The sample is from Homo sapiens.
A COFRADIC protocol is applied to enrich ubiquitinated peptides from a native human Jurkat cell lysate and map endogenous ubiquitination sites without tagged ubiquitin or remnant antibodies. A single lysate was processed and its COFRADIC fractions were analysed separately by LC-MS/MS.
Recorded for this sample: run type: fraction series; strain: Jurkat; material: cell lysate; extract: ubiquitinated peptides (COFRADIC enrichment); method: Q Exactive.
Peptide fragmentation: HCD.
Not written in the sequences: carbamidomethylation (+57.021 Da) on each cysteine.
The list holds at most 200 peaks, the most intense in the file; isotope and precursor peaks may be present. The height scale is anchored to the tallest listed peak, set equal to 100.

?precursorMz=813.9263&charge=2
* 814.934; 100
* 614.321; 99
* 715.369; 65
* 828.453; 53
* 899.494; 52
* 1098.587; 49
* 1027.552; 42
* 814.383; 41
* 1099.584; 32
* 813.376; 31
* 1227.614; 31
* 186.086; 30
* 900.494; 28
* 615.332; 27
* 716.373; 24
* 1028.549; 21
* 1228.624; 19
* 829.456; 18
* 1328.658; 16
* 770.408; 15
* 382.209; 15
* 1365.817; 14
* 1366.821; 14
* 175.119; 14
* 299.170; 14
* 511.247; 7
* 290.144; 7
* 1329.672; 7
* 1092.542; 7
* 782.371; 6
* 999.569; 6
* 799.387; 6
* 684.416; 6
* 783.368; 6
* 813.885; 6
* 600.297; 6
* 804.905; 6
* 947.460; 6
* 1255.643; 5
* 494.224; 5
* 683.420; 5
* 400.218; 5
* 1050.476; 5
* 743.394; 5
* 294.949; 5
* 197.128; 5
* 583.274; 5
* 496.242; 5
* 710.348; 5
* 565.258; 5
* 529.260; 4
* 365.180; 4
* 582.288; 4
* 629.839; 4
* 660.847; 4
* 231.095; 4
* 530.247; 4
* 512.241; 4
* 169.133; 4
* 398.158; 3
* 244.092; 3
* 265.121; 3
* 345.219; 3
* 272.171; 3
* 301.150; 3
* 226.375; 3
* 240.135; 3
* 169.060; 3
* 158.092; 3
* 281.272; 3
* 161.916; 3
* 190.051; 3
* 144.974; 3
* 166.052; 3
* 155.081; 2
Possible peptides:
1. ANLTEAQALTPTGPSR | very high
Modifications: none; Elemental formula: C68H115N21O25; Monoisotopic mass: 1625.8373 Da; Intensity explained: 64%; Backbone bonds with an ion: 10 of 15; Protein's organism: Homo sapiens; Observed mass: 1625.838 Da; Order not fixed by the main ion series: A1-N2, P11-S15
Fragment ions:
- 614.321: y6
- 715.369: y7
- 828.453: y8
- 899.494: y9
- 1098.587: y11
- 1027.552: y10
- 1099.584: y11 13C
- 1227.614: y12
- 186.086: b2
- 900.494: y9 13C
- 716.373: y7 13C
- 1028.549: y10 13C
- 1228.624: y12 13C
- 829.456: y8 13C
- 1328.658: y13
- 382.209: b4-H2O
- 175.119: y1
- 299.170: b3
- 511.247: b5-H2O
- 1329.672: y13 13C
- 782.371: b8-NH3
- 799.387: b8
- 783.368: b8-NH3 13C
- 600.297: b6
- 400.218: b4
- 583.274: b6-NH3
- 710.348: b7-H2O
- 529.260: b5
- 582.288: b6-H2O
- 231.095: internal TE
- 169.060: b2-NH3
- 158.092: a2
- 155.081: internal GP